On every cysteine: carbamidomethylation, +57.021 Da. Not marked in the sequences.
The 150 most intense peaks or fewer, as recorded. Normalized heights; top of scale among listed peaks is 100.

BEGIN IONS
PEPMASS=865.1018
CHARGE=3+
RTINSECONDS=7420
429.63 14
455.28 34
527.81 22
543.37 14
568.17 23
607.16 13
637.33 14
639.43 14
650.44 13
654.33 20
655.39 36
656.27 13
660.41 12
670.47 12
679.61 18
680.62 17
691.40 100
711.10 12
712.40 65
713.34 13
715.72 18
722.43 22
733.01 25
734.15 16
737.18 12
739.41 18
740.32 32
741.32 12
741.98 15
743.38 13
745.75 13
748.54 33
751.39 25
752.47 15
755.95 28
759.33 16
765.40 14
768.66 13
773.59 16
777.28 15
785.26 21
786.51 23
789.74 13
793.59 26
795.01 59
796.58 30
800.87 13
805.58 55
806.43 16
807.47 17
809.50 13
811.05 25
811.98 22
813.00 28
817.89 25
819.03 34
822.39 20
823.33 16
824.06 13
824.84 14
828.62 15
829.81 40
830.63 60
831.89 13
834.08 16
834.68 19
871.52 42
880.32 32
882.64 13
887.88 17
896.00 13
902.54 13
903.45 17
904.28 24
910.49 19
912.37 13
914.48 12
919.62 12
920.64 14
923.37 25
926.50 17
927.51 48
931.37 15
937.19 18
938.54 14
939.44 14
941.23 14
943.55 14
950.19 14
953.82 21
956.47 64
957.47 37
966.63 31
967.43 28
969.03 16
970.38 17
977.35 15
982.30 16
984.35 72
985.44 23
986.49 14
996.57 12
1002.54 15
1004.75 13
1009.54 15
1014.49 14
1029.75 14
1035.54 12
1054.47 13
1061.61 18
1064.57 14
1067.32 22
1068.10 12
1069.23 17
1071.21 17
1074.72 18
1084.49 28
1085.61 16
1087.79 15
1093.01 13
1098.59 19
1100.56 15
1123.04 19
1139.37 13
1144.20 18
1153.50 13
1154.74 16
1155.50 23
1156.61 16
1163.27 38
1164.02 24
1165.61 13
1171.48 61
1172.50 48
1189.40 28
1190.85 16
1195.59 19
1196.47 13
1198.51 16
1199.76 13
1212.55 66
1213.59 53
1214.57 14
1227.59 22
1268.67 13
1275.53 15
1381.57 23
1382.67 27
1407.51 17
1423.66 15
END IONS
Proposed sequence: VVGQQDLMINNPLSQDEGSLWNK[Label:13C(6)15N(2)]
How sure: firm
Lower-ranked matches: n/a
PTMs: a heavy SILAC label on K23
Elemental formula: C105[13C]6H177N29[15N]2O38S
Calculated mass: 2592.2734 Da
Precursor error: +3.9 ppm
Explained intensity: 31%
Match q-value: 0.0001
What each peak is:
- 455.28: y3
- 655.39: y5
- 712.40: y6
- 956.47: y8
- 1084.49: y9
- 1171.48: y10
- 1381.57: y12
- 691.40: y12^2+
- 748.54: y13^2+
- 805.58: y14^2+
- 927.51: y16^2+
- 740.32: b7
- 871.52: b8
- 1098.59: b10
- 1212.55: b11
- 1163.27: b21^2+
- 984.35: y17^2+ or b9
- 656.27: y5 isotope
- 713.34: y6 isotope
- 741.32: b7 isotope
- 957.47: y8 isotope
- 1085.61: y9 isotope
- 1172.50: y10 isotope
- 1213.59: b11 isotope

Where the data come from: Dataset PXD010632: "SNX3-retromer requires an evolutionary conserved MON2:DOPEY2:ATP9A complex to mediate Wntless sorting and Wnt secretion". Species: Homo sapiens. SILAC-labelled (light/medium/heavy) RPE-1 cells lysed in NP40 buffer; GFP nanotrap immunoisolation; pooled beads eluted in LDS buffer; SDS-PAGE separation; LC-MS/MS on LTQ Orbitrap Velos. Peptides were produced with trypsin as the protease. Run on LTQ Orbitrap Velos, fragmented with CID. Fragment masses are of low resolution, good to about 0.5 m/z.